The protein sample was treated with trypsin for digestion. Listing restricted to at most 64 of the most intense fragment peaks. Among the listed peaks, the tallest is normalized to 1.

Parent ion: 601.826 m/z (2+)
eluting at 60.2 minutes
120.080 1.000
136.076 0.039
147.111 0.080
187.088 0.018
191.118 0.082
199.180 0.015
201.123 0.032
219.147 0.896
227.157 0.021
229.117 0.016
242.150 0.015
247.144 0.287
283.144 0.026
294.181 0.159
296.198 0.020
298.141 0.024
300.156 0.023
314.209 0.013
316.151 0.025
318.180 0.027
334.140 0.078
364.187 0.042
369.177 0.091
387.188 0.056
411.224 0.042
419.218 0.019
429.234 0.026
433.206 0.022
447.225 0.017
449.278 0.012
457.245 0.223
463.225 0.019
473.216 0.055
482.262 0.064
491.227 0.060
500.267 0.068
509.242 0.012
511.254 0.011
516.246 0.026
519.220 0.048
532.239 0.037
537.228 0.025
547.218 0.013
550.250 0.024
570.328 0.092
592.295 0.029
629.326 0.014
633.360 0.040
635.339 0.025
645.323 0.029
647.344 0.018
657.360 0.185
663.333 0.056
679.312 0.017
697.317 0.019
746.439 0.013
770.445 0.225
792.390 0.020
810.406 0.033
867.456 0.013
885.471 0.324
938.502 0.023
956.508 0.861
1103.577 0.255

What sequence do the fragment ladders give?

The uncharged mass of the precursor at m/z 601.826 (2+) is 1201.637 Da.

From a start of water plus a proton (19.018), the y ions read from the C-terminal end:
y1 147.111: +128.093 = K
y2 294.181: +147.070 = F
y3 457.245: +163.064 = Y
y4 570.328: +113.083 = L/I
y5 657.360: +87.032 = S
y6 770.445: +113.085 = L/I
y7 885.471: +115.026 = D
y8 956.508: +71.037 = A
y9 1103.577: +147.069 = F
Step from the last y ion to MH+: 99.07 = V

b series read N-terminus first; origin at a proton (1.007):
b2 247.144: +246.137 = a mass that would fit F + V
b3 318.180: +71.036 = A
b4 433.206: +115.026 = D

The matched peptide is VFADLSLYFK, calculated mass 1201.638 Da. Telling L from I takes more than these masses.

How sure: firm
Assigned peaks: y1 = 147.111, y2 = 294.181, y3 = 457.245, y4 = 570.328, y5 = 657.360, y6 = 770.445, y7 = 885.471, y8 = 956.508, y9 = 1103.577, b2 = 247.144, b3 = 318.180, b4 = 433.206, y7-H2O = 867.456, y8-H2O = 938.502, a2 = 219.147, int LS = 201.123, int DL = 229.117, int LSL-H2O = 296.198, int DLS-H2O = 298.141, int ADL = 300.156, int LSL = 314.209, int DLS = 316.151, int FAD = 334.140, int SLY = 364.187, int ADLS = 387.188, int DLSL = 429.234, int FADL = 447.225, int SLYF = 511.254, immonium F = 120.080, immonium Y = 136.076